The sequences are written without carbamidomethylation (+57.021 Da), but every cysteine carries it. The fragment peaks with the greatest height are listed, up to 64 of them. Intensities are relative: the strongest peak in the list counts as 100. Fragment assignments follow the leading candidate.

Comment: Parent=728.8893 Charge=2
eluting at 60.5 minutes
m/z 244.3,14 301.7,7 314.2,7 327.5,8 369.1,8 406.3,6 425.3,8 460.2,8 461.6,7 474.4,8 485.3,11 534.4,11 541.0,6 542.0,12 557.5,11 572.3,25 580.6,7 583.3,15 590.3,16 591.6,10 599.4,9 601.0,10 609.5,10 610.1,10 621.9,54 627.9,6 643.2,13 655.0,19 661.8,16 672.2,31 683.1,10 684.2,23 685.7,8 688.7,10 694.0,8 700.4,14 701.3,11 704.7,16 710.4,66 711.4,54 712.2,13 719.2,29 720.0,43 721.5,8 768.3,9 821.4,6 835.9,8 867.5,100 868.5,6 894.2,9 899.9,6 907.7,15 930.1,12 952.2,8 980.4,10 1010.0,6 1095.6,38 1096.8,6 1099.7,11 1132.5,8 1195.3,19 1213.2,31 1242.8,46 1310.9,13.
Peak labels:
- y2 +PK, 244.3
- y5 +DVV, 557.5
- y7 +FY, 867.5
- y8 +L, 980.4
- y9 +N(deam), 1095.6
- y10 +F, 1242.8
- y10^2, 621.9
- y11^2 +T, 672.2
- b5, 590.3
- b11, 1310.9
- b4-NH3, 460.2
- b5-H2O, 572.3
- y4-NH3 or y7-H2O^2, 425.3
- p-H2O^2, 720.0
- y7+i, 868.5
Putative peptide: ITFN(deam)LFYDVVPK 99%
Modified residues: deamidation on N4 | Chemical formula: C72H105N13O19 | Bonds covered: 8 of 11 | Protein match: Peptidyl-prolyl cis-trans isomerase (HYQ45_007958, A0A8I3ARJ3) | Location: 34-45 | Measured neutral mass: 1455.764 Da

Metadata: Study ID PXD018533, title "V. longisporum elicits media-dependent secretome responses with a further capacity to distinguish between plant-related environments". The sample material stems from Verticillium longisporum. Experimental condition: strain: Vl43; material: culture supernatant (exoproteome); medium: simulated xylem medium; time: 4 days in test medium after 4 days pre-culture. Digestion enzyme: trypsin. Which instrument and fragmentation? LTQ Orbitrap Velos and CID. MS2 resolution: low (0.5 m/z tolerance).